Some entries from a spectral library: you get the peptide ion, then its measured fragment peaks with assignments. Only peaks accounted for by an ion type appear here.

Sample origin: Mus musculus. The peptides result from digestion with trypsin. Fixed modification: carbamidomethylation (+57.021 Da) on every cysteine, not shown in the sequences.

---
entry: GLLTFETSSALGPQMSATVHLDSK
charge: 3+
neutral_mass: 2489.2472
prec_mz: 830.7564
m_z: [101.071,110.072,120.081,129.102,130.086,143.118,147.113,155.081,171.113,187.143,197.128,215.139,221.128,226.119,227.175,234.144,249.123,277.118,283.141,284.196,349.172,367.234,378.164,385.246,462.256,599.317,657.332,685.839,698.383,742.379,799.433,870.462,915.454,957.496,979.977,1088.538,1104.035,1313.648,1370.677,1483.766]
RelativeIntensity: [193,270,730,379,105,653,279,115,658,176,119,362,272,279,104,470,327,195,324,376,226,275,151,325,273,619,384,446,172,186,225,260,115,622,102,380,129,651,999,246]
annotation: ["imm(Q)","imm(H)","imm(F)","y1-H2O","y1-NH3","a2","y1","internal GP","b2","internal LT-CO","internal LT-H2O","internal LT","internal TF-CO","internal PQ","internal LL","y2","internal TF","internal FE","internal GPQ","b3","y3","b4-H2O","internal TFE","b4","y4","y5","y12++","y13++","y6","y14++","y7","y8","y18++","y9","y19++","y10","y21++","y12","y13","y14"]
Est. probability: 0.99

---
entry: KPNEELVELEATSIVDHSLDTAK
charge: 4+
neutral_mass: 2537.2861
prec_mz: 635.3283
m_z: [102.055,110.072,129.102,130.086,147.113,187.107,201.123,215.101,215.139,225.098,225.123,226.118,229.118,243.134,319.196,322.188,493.251,549.790,583.268,593.311,598.278,643.834,679.350,711.368,734.862,735.364,743.874,771.399,800.410,810.437,855.919,864.931,886.425,939.479,985.497,1052.557,1098.572,1185.610]
RelativeIntensity: [448,244,999,178,273,558,129,130,255,175,100,113,103,187,172,380,101,118,143,211,243,283,421,958,147,168,288,233,176,509,104,112,287,630,364,107,98,130]
annotation: ["imm(E)","imm(H)","y1-H2O","y1-NH3","y1","internal VD-CO","y2-NH3","internal VD","internal EL-CO","internal HS","internal EL-H2O","b4-H2O++","internal VE","internal EL","y3","b3-H2O","y9++","y10++","internal PNEEL","y11++","b5","y12++","y13++","b6","y14-H2O++","y14-NH3++","y14++","y7","y15++","b7","y16-H2O++","y16++","y8","b8","y9","b9","y10","y11"]
Est. probability: 0.99

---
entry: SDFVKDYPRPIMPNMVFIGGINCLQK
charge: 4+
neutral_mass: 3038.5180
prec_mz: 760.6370
m_z: [104.053,120.081,129.102,130.086,136.076,143.118,147.113,171.113,212.103,233.165,258.143,261.160,275.171,343.142,350.135,449.203,548.286,662.329,692.323,725.362,775.414,830.911,832.429,889.455,896.431,945.964,1002.538,1019.496,1149.605]
RelativeIntensity: [267,999,203,72,289,67,115,175,134,182,61,63,62,77,281,81,87,253,82,218,69,739,292,845,490,283,203,122,228]
annotation: ["imm(M)","imm(F)","y1-H2O","y1-NH3","imm(Y)","internal IG-CO","y1","internal IG","internal PN","internal FI-CO","y2-NH3","internal FI","y2","internal MPN","b3","b4","y4","y5","b6","b12++","y6","b14++","y7","y8","b15++","b16++","y9","b17++","y10"]
Est. probability: 0.99

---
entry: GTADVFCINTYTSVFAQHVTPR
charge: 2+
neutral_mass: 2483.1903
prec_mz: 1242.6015
m_z: [120.081,133.043,159.076,175.119,212.103,246.127,272.171,274.121,286.139,288.117,308.106,327.130,345.140,373.219,407.173,416.214,426.198,444.208,472.288,563.282,573.267,591.277,609.349,733.297,737.408,751.307,808.443,846.379,955.511,1054.580,1055.581,1141.610,1142.613,1405.723,1406.724,1506.775,1620.817]
RelativeIntensity: [179,115,239,279,236,137,937,120,141,129,355,234,802,999,186,325,420,566,378,111,245,215,851,172,361,175,511,124,820,253,262,534,599,472,779,311,678]
annotation: ["imm(F)","imm(C(cam))","b2","y1","b3-H2O","internal CI-CO","y2","internal CI","internal ADV","internal TAD","internal FC","b4-H2O","b4","y3","internal VFC","a5","b5-H2O","b5","y4","a6","b6-H2O","b6","y5","b7-H2O","y6","b7","y7","b8-H2O","y8","y9","y9 13C","y10","y10 13C","y12","y12 13C","y13","y14"]
Est. probability: 0.99